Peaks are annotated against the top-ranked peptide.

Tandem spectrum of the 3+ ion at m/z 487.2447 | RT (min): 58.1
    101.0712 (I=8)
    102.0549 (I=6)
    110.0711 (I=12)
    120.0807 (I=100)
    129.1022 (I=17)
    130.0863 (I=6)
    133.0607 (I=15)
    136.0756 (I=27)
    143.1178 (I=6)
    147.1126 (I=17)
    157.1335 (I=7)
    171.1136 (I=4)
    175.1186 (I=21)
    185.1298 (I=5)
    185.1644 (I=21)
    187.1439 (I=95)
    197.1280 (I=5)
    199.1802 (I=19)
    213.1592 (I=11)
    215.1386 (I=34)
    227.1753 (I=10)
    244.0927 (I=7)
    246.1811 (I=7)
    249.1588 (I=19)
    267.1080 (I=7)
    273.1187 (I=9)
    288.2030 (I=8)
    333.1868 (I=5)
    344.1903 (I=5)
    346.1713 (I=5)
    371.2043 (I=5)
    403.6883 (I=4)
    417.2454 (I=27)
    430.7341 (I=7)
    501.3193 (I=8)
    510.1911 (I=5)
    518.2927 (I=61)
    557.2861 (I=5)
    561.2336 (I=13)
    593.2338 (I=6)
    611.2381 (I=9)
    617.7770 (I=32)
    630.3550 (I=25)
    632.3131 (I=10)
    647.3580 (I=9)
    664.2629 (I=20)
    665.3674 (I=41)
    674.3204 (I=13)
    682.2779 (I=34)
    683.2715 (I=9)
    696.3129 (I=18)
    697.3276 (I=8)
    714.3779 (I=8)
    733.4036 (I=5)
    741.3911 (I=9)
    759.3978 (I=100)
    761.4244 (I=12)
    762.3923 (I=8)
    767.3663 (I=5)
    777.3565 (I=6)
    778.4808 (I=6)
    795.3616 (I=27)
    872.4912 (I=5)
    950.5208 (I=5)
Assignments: 147.1126 -> y1 +K | 246.1811 -> y2 +V | 417.2454 -> y4 +GN | 518.2927 -> y5 +T | 665.3674 -> y6 +F | 333.1868 -> y6^2 | 950.5208 -> y9 +TAL | 244.0927 -> b2 +DQ | 510.1911 -> b4 +EH | 611.2381 -> b5 +T | 682.2779 -> b6 +A | 795.3616 -> b7 +L | 129.1022 -> y1-18 | 130.0863 -> y1-17 | 761.4244 -> y7-17 | 593.2338 -> b5-18 | 664.2629 -> b6-18 | 777.3565 -> b7-18 | 767.3663 -> a7 | 273.1187 -> internal TGN | 101.0712 -> immonium Q | 102.0549 -> immonium E | 110.0711 -> immonium H | 120.0807 -> immonium F
Best hit: DQEHTALFTGNVK
How sure: confident, 99%
Close rivals: none close
Chemical formula: C63H98N18O22 | Precursor mass error: +1.3 ppm | Measured neutral mass: 1458.712 Da | Stretches of unproven order: D1-Q2, E3-H4, G10-N11

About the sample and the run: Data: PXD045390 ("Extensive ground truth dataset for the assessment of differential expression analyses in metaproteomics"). The protease here was trypsin. Data were collected with HCD fragmentation on Orbitrap Exploris 480.